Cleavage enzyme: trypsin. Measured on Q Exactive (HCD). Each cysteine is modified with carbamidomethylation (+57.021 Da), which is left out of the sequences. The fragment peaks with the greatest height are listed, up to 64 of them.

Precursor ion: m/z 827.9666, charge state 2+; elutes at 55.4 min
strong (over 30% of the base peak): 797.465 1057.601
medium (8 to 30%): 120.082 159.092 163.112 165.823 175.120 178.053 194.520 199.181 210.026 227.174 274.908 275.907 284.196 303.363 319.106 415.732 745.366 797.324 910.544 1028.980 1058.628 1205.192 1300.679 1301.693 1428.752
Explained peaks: y_1 +R = 175.12; y_7 = 797.47; y_8 +L = 910.54; y_9 +F = 1057.60; y_11 +NE = 1300.68; y_13 +GA = 1428.75; b_2 +LL = 227.17; b_3 +G = 284.20; a_2 = 199.18; Imm-F = 120.08; y_11+i = 1301.69
Proposed sequence: LLGANEFLPQNAVLR [high, 99%]
Modifications: none; Molecular formula: C75H123N21O21; Calculated monoisotopic mass: 1653.9202 Da; Measured neutral mass: 1653.919 Da; Residues whose order the peaks leave open: N5-E6, P9-L14